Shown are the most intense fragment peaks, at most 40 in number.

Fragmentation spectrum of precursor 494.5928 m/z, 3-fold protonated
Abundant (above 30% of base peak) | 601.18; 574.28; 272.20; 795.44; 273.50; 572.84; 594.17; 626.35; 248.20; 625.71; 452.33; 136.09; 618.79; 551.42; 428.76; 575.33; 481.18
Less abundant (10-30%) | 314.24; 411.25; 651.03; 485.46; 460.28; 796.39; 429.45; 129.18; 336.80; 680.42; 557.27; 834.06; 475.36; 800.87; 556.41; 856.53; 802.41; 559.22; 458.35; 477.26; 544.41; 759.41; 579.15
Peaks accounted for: 574.28 b5; 795.44 y7; 452.33 y4; 136.09 Y immonium; 551.42 y5; 314.24 b3; 411.25 b4; 796.39 y7 isotope; 129.18 y1-H2O; 680.42 y6; 557.27 b5-NH3; 556.41 b5-H2O; 802.41 b7; 544.41 b10++
Suggested sequence: KGQPYIDEVGTFK
Confidence: 98%
Mods: none; Elemental formula: C68H104N16O21; Theoretical neutral mass: 1480.7562 Da; Error: +0.3 ppm; Intensity explained: 33%; Bond coverage: 8 of 12; Organism: Mus musculus; Observed mass: 1480.757 Da; Order taken from the database: K1-Q3, T11-K13

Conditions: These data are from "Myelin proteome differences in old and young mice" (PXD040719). The sample was obtained from Mus musculus. The proteins underwent trypsin digestion. Measured on Orbitrap Fusion Lumos (HCD). The fragment scans are low resolution (about ±0.5 m/z).